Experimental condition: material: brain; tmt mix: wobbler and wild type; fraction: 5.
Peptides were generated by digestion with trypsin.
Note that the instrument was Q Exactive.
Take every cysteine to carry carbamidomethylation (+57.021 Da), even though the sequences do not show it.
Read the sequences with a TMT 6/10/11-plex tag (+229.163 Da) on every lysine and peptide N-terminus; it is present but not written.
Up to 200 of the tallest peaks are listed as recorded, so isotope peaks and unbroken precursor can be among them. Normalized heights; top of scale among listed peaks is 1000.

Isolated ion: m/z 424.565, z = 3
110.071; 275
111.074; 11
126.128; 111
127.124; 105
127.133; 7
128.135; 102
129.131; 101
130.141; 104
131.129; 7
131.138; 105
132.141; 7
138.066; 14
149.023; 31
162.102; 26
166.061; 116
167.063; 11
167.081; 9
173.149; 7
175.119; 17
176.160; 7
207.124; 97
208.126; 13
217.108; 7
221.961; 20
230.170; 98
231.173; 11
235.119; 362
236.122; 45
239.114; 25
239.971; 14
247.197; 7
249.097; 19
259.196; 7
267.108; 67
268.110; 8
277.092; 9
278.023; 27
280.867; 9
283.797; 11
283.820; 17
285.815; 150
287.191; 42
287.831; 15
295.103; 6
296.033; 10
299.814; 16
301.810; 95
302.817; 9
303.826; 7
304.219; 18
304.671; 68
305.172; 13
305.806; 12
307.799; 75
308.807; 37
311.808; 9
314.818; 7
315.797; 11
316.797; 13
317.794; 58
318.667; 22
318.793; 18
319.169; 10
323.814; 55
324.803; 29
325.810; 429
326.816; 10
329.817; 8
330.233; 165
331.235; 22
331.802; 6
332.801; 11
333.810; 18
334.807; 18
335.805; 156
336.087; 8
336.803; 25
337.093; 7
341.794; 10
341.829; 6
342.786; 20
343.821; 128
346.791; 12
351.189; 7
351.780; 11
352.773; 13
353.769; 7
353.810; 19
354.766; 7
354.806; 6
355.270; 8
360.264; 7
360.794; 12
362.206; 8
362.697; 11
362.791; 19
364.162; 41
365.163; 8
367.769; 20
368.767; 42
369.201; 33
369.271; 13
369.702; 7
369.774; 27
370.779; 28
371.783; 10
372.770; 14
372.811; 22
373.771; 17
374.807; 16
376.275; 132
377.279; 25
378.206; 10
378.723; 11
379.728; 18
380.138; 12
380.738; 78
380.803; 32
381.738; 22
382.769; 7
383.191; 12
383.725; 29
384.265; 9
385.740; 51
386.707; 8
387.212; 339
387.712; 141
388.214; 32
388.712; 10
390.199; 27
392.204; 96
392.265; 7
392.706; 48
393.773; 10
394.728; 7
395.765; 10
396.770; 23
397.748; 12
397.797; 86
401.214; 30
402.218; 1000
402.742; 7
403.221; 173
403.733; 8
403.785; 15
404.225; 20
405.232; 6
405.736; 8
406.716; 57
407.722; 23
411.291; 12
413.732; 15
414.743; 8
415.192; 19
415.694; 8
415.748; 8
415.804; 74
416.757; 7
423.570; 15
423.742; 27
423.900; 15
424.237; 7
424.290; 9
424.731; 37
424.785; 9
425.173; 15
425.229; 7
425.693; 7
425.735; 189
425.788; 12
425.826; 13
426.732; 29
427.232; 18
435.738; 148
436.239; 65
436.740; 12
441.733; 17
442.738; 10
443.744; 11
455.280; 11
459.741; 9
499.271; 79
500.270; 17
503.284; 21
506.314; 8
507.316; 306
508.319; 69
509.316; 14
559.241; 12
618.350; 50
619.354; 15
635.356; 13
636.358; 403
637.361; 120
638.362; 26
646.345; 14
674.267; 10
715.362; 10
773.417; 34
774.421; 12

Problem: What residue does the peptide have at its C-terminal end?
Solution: Lysine, K.

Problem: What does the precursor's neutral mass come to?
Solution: 1270.673 Da; that is (m/z − 1.00728) times 3.

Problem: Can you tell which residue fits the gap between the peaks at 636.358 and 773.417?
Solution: The gap equals 137.059 and corresponds to histidine (H), which has a residue mass of 137.059.

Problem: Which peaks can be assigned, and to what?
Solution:
* 376.275 = y1
* 507.316 = y2
* 636.358 = y3
* 773.417 = y4
* 387.212 = y4^2
* 435.738 = y5^2
* 287.191 = b1
* 402.218 = b2
* 499.271 = b3
* 318.667 = b4^2
* 383.191 = b5^2
* 618.350 = y3-18
* 378.206 = y4-18^2
* 426.732 = y5-18^2
* 259.196 = a1
* 207.124 = int. PH-28
* 235.119 = int. PH
* 239.114 = int. HE-28
* 249.097 = int. HE-18
* 267.108 = int. HE
* 364.162 = int. PHE
* 110.071 = imm(H)
* 230.170 = whole tag
* 126.128 = reporter
* 127.124 = reporter
* 127.133 = reporter
* 128.135 = reporter
* 129.131 = reporter
* 130.141 = reporter
* 131.138 = reporter
* 111.074 = imm(H) 13C
* 132.141 = reporter 13C
* 208.126 = int. PH-28 13C
* 231.173 = whole tag 13C
* 236.122 = int. PH 13C
* 268.110 = int. HE 13C
* 319.169 = b4^2 13C
* 365.163 = int. PHE 13C
* 377.279 = y1 13C
* 387.712 = y4^2 13C
* 388.214 = y4^2 13C2
* 388.712 = y4^2 13C3
* 403.221 = b2 13C
* 404.225 = b2 13C2
* 405.232 = b2 13C3
* 427.232 = y5-18^2 13C
* 436.239 = y5^2 13C
* 436.740 = y5^2 13C2
* 500.270 = b3 13C
* 508.319 = y2 13C
* 619.354 = y3-18 13C
* 637.361 = y3 13C
* 638.362 = y3 13C2
* 774.421 = y4 13C

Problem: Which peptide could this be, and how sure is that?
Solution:
1) GDPHEMK | secure

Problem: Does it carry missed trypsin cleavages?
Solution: The peptide contains none.

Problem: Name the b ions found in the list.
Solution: b1, b2, b3, b4 and b5.